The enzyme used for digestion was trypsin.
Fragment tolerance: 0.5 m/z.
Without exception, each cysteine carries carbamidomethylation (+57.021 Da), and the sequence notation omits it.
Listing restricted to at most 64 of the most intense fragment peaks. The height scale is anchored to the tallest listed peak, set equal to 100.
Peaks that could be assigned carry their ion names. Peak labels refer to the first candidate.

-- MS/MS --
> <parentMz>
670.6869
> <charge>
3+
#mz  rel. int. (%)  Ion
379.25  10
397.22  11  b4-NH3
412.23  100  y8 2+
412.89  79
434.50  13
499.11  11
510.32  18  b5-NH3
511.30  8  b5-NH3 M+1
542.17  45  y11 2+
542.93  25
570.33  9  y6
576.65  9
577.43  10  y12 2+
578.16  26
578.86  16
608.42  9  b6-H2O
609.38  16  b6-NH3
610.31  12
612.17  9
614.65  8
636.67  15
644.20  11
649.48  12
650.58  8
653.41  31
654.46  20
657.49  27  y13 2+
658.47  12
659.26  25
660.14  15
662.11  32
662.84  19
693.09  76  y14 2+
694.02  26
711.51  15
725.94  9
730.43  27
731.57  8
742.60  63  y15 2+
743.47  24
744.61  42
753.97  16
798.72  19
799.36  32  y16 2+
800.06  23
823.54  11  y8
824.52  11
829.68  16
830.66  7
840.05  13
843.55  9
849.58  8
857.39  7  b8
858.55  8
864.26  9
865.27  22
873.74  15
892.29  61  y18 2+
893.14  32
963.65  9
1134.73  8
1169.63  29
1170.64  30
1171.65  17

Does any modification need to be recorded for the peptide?
Nope.

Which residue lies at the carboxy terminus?
Lysine, symbol K.

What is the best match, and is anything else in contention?
QVSVLVACASGDPRPPAGTK
Conf.: 99%

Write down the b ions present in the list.
b8.

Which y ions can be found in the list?
y6, y8, y11, y12, y13, y14, y15, y16 and y18.